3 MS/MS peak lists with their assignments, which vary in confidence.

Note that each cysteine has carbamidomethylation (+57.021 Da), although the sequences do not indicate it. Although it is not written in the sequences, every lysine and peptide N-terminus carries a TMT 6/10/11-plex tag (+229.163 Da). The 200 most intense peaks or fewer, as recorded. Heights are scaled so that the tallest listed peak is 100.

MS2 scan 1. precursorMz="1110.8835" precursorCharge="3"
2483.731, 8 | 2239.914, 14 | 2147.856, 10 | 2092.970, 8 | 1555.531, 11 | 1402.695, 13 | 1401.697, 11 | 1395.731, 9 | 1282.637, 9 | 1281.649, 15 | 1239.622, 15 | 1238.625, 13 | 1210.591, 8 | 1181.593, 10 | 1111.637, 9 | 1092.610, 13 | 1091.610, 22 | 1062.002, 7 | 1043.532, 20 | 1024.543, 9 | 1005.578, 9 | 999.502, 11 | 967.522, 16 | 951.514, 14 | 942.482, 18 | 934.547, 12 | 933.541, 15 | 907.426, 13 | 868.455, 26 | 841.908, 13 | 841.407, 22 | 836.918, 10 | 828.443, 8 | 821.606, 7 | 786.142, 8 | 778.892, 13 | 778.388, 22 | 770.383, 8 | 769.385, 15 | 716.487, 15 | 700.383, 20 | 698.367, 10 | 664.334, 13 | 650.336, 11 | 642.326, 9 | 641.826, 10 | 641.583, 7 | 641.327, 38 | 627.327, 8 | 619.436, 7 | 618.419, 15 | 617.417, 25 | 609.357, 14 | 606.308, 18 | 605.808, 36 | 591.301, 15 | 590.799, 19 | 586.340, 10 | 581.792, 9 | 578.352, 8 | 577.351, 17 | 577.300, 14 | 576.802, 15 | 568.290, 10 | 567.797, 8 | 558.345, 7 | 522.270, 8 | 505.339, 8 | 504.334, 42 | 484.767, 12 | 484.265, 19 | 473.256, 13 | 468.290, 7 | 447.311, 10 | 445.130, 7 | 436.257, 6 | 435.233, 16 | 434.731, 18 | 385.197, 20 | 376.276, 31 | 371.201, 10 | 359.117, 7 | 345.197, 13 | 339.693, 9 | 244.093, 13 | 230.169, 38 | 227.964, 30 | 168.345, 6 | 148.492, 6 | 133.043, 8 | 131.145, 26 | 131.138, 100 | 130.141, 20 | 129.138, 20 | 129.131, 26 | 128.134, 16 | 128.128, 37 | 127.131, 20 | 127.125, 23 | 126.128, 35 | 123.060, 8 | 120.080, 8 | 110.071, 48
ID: LEHCVVGEGAIINEDCDVSAGCVLGAK
How sure: high, 90%
Modifications: only the fixed ones; Chemical formula: C134[13C]8H234N36[15N]2O47S3
Marked peaks: 376.28 -> y1; 447.31 -> y2; 504.33 -> y3; 617.42 -> y4; 716.49 -> y5; 933.54 -> y7; 1091.61 -> y9; 609.36 -> b3; 769.39 -> b4; 385.20 -> b4^2; 868.46 -> b5; 434.73 -> b5^2; 967.52 -> b6; 484.27 -> b6^2; 1024.54 -> b7; 605.81 -> b9^2; 1281.65 -> b10; 641.33 -> b10^2; 568.29 -> b8-H2O^2; 244.09 -> int. NE; 359.12 -> int. NED; 110.07 -> Imm-H; 133.04 -> Imm-C(cam); 230.17 -> cleaved tag; 126.13 -> reporter; 127.13 -> reporter; 127.13 -> reporter; 128.13 -> reporter; 128.13 -> reporter; 129.13 -> reporter; 129.14 -> reporter; 130.14 -> reporter; 131.14 -> reporter; 131.15 -> reporter; 435.23 -> b5^2 13C; 484.77 -> b6^2 13C; 505.34 -> y3 13C; 606.31 -> b9^2 13C; 618.42 -> y4 13C; 641.83 -> b10^2 13C; 642.33 -> b10^2 13C2; 770.38 -> b4 13C; 934.55 -> y7 13C; 1092.61 -> y9 13C

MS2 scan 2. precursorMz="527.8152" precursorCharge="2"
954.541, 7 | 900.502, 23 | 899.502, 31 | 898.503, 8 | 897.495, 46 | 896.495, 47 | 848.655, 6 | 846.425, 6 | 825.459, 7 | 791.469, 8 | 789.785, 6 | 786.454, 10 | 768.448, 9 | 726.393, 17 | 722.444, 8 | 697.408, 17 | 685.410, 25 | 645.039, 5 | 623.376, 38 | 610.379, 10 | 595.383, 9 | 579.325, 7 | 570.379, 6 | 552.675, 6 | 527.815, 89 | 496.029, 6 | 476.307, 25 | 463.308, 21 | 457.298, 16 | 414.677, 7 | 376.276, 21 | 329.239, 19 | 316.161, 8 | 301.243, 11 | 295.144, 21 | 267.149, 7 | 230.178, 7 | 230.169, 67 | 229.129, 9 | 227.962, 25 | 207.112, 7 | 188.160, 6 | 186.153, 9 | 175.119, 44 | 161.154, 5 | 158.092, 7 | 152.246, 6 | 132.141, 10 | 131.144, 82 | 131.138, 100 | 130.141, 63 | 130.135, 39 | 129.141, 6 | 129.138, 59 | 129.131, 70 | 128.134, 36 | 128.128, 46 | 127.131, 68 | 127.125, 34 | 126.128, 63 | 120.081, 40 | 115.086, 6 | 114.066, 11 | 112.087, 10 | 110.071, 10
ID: VFFVSAR
How sure: moderate, 80%
Marked peaks: 175.12 -> y1; 579.33 -> y5; 726.39 -> y6; 329.24 -> b1; 476.31 -> b2; 623.38 -> b3; 722.44 -> b4; 158.09 -> y1-NH3; 229.13 -> y2-NH3; 316.16 -> y3-NH3; 791.47 -> b5-H2O; 301.24 -> a1; 595.38 -> a3; 527.82 -> prec^2; 112.09 -> Imm-R-NH3; 120.08 -> Imm-F; 230.17 -> cleaved tag; 126.13 -> reporter; 127.13 -> reporter; 127.13 -> reporter; 128.13 -> reporter; 128.13 -> reporter; 129.13 -> reporter; 129.14 -> reporter; 129.14 -> reporter; 130.14 -> reporter; 130.14 -> reporter; 131.14 -> reporter; 131.14 -> reporter; 132.14 -> reporter 13C

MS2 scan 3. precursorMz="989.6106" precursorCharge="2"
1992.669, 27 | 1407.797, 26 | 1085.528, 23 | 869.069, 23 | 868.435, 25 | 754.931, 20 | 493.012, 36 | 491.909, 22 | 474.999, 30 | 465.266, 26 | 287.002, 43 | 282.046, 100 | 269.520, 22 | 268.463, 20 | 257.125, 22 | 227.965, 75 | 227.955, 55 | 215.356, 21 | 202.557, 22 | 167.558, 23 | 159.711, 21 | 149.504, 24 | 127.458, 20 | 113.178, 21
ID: no reliable match

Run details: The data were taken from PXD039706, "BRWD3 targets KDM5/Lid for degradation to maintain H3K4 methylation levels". Sample source (organism): Drosophila melanogaster. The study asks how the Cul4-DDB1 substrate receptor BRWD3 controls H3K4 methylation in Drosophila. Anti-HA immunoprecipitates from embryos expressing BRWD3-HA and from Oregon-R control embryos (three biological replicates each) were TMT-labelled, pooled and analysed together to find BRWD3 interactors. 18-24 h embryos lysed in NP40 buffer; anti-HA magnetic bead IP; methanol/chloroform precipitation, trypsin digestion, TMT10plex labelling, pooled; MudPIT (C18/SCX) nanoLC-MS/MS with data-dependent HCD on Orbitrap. Experimental condition: material: embryos; time: 18-24 h after egg laying; extract: anti-HA immunoprecipitation; mixed conditions: BRWD3-HA IP and Oregon-R control IP, 3 replicates each. The protease here was trypsin. Spectra from Orbitrap Fusion, fragmentation method HCD.